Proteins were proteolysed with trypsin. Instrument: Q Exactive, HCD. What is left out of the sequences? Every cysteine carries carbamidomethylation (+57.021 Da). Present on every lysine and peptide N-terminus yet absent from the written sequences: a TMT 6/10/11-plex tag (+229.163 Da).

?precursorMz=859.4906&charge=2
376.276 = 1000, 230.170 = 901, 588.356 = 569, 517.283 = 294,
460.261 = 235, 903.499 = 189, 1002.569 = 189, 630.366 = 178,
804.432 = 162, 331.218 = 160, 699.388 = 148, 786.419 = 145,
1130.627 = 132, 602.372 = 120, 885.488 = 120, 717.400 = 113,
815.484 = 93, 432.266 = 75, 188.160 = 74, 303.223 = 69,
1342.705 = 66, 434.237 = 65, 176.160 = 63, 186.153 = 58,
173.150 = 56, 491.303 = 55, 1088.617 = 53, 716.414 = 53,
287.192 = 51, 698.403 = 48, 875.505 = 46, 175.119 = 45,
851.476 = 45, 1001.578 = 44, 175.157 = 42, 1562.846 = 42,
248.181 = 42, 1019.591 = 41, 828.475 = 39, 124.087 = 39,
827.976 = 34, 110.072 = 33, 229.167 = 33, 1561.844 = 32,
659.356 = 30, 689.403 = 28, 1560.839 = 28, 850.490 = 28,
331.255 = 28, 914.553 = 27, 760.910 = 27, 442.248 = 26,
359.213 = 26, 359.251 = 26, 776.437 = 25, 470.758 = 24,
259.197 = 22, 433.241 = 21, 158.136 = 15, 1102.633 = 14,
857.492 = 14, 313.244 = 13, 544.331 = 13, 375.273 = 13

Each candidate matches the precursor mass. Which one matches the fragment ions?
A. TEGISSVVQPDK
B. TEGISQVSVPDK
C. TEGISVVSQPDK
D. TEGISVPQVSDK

TEGISSVVQPDK, listed as A. Count the b and y ions that match: 18 for A, 12 for B, 14 for C and 10 for D.

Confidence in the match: 99%
Peak identities: 376.276 (y1), 491.303 (y2), 588.356 (y3), 716.414 (y4), 815.484 (y5), 914.553 (y6), 1001.578 (y7), 1088.617 (y8), 331.218 (b1), 460.261 (b2), 517.283 (b3), 630.366 (b4), 717.400 (b5), 804.432 (b6), 903.499 (b7), 1002.569 (b8), 1130.627 (b9), 1342.705 (b11), 359.251 (y1-17), 698.403 (y4-18), 442.248 (b2-18), 699.388 (b5-18), 786.419 (b6-18), 885.488 (b7-18), 303.223 (a1), 432.266 (a2), 602.372 (a4), 689.403 (a5), 776.437 (a6), 875.505 (a7), 1102.633 (a9), 850.490 (precursor-18^2), 230.170 (tag ion)